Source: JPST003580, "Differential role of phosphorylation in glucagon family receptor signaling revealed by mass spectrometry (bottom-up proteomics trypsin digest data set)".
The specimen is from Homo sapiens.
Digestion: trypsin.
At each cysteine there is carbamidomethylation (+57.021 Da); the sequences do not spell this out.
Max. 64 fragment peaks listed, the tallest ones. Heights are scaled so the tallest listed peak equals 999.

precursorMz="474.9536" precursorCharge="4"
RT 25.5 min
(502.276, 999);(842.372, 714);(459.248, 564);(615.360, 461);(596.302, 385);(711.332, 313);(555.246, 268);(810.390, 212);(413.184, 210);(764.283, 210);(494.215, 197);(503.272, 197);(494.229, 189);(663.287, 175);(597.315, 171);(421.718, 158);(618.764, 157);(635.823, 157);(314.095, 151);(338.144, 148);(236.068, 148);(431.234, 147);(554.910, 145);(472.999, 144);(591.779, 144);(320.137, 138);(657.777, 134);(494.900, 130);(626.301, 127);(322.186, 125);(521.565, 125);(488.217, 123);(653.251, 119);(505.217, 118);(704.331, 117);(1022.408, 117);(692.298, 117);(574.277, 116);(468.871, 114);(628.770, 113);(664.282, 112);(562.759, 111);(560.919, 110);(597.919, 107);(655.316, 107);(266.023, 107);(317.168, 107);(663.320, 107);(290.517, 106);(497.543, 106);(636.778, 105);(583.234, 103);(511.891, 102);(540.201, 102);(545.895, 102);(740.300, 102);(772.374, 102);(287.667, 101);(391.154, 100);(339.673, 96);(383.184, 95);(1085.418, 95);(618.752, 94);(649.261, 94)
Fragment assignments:
322.19: y2
459.25: y3
596.30: y4
711.33: y5
842.37: y6
636.78: y10^2+
494.22: y12^3+
560.92: y14^3+
413.18: y6-NH3^2+
663.29: y11-H2O^2+
320.14: int. EAH-H2O
338.14: int. EAH
Match: SEEAHAEDSVMDHHFR (confidence 99%)
Modifications: none | Elemental formula: C78H113N25O29S | Precursor error: -0.2 ppm | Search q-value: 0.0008 | Taxon: Homo sapiens | Observed mass: 1895.785 Da